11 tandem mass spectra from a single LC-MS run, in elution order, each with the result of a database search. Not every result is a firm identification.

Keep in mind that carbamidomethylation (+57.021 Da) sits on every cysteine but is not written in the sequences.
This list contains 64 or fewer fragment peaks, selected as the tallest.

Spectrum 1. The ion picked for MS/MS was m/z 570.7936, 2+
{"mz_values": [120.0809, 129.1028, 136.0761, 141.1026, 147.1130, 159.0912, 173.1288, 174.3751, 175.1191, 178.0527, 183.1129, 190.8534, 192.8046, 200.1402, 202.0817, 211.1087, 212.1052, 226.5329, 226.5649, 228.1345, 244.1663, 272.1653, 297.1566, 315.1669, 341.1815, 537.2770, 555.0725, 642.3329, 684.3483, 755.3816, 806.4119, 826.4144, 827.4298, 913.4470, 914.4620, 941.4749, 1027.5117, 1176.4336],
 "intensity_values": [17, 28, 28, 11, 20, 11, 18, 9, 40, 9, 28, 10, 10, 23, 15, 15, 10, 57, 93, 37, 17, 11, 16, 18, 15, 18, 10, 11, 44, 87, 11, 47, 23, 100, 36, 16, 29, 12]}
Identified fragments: 175.1191 y1+ +R, 537.2770 y4+ +NTF, 684.3483 y5+ +F, 755.3816 y6+ +A, 826.4144 y7+ +A, 913.4470 y8+ +S, 1027.5117 y9+ +N, 228.1345 b2+ +LN, 315.1669 b3+ +S, 211.1087 b2-NH3+, 297.1566 b3-H2O+, 200.1402 a2+, 202.0817 int. NS, 120.0809 imm(F)
Assignment: LNSAAFNTFR (very strong, 99%)
Modifications: none
Matched intensity: 50%

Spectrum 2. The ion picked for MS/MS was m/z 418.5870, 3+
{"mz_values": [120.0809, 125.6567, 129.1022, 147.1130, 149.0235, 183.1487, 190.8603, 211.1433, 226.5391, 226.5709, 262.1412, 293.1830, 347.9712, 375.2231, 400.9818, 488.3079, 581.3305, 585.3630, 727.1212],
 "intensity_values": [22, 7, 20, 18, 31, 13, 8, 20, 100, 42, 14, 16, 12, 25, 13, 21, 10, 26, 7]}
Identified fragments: 147.1130 y1+ +K, 262.1412 y2+ +D, 375.2231 y3+ +L, 488.3079 y4+ +L, 585.3630 y5+ +P, 293.1830 y5++, 129.1022 y1-H2O+, 581.3305 b5-NH3+
Assignment: KLEINAPLLDK (very strong, 99%)
Modifications: none
Matched intensity: 35%

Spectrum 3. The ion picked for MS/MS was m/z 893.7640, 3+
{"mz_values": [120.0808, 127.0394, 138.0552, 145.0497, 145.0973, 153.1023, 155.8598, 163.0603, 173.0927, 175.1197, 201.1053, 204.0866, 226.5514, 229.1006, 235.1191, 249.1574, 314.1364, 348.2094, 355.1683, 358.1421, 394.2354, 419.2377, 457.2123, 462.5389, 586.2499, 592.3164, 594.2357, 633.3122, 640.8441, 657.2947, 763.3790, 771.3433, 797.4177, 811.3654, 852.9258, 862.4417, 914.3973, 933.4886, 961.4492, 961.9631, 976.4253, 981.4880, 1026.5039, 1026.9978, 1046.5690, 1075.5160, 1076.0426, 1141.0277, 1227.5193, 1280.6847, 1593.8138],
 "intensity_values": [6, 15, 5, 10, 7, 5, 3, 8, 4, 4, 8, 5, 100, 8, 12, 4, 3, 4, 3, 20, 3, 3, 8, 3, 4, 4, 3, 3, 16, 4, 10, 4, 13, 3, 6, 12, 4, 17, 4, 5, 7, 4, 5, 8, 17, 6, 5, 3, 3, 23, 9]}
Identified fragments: 175.1197 y1+ +R, 763.3790 y6+, 862.4417 y7+ +V, 933.4886 y8+ +A, 1046.5690 y9+ +L, 592.3164 y10++ +H, 1280.6847 y11+ +P, 640.8441 y11++, 1593.8138 y14+ +PTD, 797.4177 y14++, 173.0927 b2+ +TA, 852.9258 y15-H2O++, 811.3654 b8-H2O+, 145.0973 a2+, 314.1364 int. PTD, 358.1421 int. PME, 457.2123 int. PMEV, 657.2947 int. PMEVEA
Assignment: TAPMEVEAQEPTDPHLAVTLENMR (strong, 90%)
Modifications: none
Matched intensity: 40%

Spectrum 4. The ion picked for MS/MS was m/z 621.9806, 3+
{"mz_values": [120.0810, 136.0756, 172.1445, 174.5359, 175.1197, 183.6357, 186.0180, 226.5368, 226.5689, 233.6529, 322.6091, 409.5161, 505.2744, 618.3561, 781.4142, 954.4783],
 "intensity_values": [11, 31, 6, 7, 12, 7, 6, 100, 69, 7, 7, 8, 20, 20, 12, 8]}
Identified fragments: 175.1197 y1+ +R, 505.2744 y4+ +TTQ, 618.3561 y5+ +I, 781.4142 y6+ +Y, 954.4783 b8+, 136.0756 imm(Y)
Assignment: TQTLHEMLEYITTQR (strong, 90%)
Modifications: none
Matched intensity: 31%

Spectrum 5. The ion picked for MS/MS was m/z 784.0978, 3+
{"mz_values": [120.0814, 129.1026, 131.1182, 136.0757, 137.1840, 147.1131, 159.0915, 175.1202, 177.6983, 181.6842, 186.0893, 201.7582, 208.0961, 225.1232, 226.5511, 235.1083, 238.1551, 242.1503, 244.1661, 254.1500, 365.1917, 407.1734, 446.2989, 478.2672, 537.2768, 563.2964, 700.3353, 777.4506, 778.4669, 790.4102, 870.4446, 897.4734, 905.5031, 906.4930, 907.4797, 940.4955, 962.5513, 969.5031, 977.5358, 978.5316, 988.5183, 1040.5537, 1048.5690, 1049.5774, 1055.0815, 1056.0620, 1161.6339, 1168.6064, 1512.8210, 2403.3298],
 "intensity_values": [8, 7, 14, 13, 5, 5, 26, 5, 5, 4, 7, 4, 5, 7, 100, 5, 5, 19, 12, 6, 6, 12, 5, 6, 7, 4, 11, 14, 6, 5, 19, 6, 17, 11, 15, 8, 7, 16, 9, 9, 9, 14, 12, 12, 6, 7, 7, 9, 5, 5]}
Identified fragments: 147.1131 y1+ +K, 244.1661 y2+ +P, 478.2672 y4+ +SF, 1512.8210 y14+, 905.5031 y17++ +PSL, 1055.0815 y20++ +ADI, 242.1503 b2+ +LQ, 129.1026 y1-H2O+, 225.1232 b2-NH3+, 120.0814 imm(F)
Assignment: LQADIPSLHQNLITGASLSFPK (strong, 90%)
Modifications: none
Matched intensity: 17%
Likely interfering peptide: YGWLAAEPAYVSLK, 2+, precursor 784.41. Ions: 407.1734 b3+, 446.2989 y4+, 777.4506 y7+, 906.4930 y8+, 977.5358 y9+, 1048.5690 y10+

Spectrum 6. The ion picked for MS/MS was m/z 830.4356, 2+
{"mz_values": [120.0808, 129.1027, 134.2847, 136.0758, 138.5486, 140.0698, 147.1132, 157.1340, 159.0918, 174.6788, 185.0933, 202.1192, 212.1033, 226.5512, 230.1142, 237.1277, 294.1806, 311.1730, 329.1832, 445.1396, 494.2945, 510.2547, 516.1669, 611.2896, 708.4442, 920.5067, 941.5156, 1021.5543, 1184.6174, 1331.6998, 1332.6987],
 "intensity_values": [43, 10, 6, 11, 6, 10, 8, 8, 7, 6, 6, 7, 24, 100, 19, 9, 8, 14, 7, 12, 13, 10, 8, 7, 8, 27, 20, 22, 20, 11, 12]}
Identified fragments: 147.1132 y1+ +K, 294.1806 y2+ +F, 494.2945 y4+ +TV, 920.5067 y8+, 1021.5543 y9+ +T, 1184.6174 y10+ +Y, 1331.6998 y11+ +F, 230.1142 b2+ +QT, 329.1832 b3+ +V, 129.1027 y1-H2O+, 212.1033 b2-H2O+, 311.1730 b3-H2O+, 202.1192 a2+, 120.0808 imm(F), 136.0758 imm(Y), 1332.6987 y11+ M+1
Assignment: QTVFYTPDTITVFK (very strong, 99%)
Modifications: none
Matched intensity: 54%

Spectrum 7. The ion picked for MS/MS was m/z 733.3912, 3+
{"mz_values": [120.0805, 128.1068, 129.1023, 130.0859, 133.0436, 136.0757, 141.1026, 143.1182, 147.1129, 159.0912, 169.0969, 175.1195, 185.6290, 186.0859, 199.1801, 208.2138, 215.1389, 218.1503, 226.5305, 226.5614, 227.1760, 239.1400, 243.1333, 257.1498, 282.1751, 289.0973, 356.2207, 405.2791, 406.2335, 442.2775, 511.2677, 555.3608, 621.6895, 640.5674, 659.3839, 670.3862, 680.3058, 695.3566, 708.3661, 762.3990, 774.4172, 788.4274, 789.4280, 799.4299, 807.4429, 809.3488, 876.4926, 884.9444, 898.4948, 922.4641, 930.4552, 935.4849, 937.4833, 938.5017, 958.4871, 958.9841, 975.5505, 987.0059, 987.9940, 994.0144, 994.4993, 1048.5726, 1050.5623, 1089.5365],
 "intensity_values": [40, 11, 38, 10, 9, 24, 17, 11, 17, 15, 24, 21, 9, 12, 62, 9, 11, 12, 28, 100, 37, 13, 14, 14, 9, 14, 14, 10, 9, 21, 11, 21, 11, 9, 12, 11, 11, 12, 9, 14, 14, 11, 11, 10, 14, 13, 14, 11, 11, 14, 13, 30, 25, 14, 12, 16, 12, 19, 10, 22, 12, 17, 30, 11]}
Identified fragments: 147.1129 y1+ +K, 218.1503 y2+ +A, 774.4172 y8+, 937.4833 y9+ +Y, 1050.5623 y10+ +L, 708.3661 y13++ +DHI, 227.1760 b2+ +LL, 356.2207 b3+ +E, 129.1023 y1-H2O+, 130.0859 y1-NH3+, 199.1801 a2+, 136.0757 imm(Y), 159.0912 imm(W)
Assignment: LLELQWDHILYTGNANVAK (strong, 90%)
Modifications: none
Matched intensity: 27%

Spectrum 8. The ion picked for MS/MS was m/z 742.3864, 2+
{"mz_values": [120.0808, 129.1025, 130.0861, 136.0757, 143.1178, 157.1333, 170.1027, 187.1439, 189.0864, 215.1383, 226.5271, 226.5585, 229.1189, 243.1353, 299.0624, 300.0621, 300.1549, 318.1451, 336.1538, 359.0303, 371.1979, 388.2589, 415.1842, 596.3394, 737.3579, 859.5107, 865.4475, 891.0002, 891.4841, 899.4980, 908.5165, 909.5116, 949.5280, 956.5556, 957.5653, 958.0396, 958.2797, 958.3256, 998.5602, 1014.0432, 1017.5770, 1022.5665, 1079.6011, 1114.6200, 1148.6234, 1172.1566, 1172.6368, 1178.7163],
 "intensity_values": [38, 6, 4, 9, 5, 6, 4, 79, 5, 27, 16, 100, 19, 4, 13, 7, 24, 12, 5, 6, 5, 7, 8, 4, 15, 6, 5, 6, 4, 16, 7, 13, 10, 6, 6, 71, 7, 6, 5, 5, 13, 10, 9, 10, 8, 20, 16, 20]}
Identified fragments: 388.2589 y4+, 859.5107 y8+, 1017.5770 y10+ +GT, 1148.6234 y11+ +M, 189.0864 b2+ +TS, 336.1538 b3+ +F, 129.1025 y1-H2O+, 130.0861 y1-NH3+, 318.1451 b3-H2O+, 120.0808 imm(F)
Assignment: TSFMGTLNMLGLAK (strong, 90%)
Modifications: none
Matched intensity: 15%

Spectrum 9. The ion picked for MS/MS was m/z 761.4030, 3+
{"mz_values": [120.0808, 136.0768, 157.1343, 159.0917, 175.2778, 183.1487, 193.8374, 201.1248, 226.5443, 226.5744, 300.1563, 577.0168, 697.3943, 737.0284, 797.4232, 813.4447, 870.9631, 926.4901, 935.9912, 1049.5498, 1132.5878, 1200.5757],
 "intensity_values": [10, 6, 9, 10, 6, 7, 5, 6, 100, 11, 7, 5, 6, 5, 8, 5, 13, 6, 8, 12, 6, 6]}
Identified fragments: 797.4232 y13++, 870.9631 y14++ +F, 1049.5498 y17++ +DLE, 300.1563 b3+ +ALD, 926.4901 y15-H2O++, 157.1343 a2+, 120.0808 imm(F)
Assignment: ALDLEFSNRPLQIFSTFQR (weak, 60%)

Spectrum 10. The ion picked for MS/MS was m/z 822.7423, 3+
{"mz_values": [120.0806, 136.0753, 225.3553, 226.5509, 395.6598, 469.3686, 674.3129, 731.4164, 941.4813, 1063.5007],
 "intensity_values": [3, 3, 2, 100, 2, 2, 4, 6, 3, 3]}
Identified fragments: 674.3129 y6+, 1063.5007 y9+ +EFL, 731.4164 b7+, 120.0806 imm(F), 136.0753 imm(Y)
Assignment: HIPNAVVINAGDAMEFLSGGYYK (weak, 60%)

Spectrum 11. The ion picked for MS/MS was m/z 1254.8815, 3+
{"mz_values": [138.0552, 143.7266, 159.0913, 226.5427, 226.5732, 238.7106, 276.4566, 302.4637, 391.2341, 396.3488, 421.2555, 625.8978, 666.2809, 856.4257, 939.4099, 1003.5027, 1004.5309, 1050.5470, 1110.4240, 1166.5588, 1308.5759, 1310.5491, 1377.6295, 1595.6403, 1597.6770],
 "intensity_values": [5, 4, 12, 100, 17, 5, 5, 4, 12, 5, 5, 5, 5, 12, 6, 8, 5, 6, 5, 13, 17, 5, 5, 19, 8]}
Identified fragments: 391.2341 y3+ +PFK, 666.2809 y5+ +CD, 939.4099 y7+ +SW, 1308.5759 y11+, 1595.6403 y14+ +GDD, 421.2555 b4+, 856.4257 b8+, 1003.5027 b9+ +F, 1166.5588 b10+ +Y, 1377.6295 b12-NH3+, 159.0913 imm(W)
Assignment: VIHAASNYFYLDCGAGEWIGDDPTGNSWCDPFK (strong, 90%)
Modifications: only the fixed ones
Matched intensity: 39%

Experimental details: The sample analysed here came from Fomitopsis pinicola. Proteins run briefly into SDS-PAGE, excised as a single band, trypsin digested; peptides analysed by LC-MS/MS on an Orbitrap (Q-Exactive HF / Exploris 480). Proteins were cut into peptides with trypsin. Measured on Orbitrap Exploris 480.